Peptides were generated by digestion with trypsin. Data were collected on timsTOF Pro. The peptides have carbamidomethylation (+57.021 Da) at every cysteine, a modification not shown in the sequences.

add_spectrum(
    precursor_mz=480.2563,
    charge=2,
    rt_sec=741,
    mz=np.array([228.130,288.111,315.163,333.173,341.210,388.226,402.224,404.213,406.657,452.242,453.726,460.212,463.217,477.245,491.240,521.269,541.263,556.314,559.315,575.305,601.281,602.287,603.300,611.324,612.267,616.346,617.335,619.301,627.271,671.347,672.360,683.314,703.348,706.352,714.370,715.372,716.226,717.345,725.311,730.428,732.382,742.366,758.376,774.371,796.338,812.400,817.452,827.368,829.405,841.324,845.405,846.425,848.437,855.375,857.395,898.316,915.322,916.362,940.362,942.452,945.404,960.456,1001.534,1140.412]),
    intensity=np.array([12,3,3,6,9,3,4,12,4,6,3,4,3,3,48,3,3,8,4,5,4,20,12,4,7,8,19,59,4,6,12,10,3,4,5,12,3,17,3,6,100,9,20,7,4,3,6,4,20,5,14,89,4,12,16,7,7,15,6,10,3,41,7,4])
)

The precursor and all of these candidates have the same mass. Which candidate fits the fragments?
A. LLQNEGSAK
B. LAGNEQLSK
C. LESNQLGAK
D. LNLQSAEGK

Answer: D (LNLQSAEGK). Compare the matched b and y ions: 3 for A, 1 for B, 2 for C and 8 for D.

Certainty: very high
Ion assignments:
b2: 228.130
y3-H2O: 315.163
y3: 333.173
b3: 341.210
y4: 404.213
b4-NH3: 452.242
y5: 491.240
b5: 556.314
y6-H2O: 601.281
y6-NH3: 602.287
y6: 619.301
y7-H2O: 714.370
y7-NH3: 715.372
y7: 732.382
y8-NH3: 829.405
y8: 846.425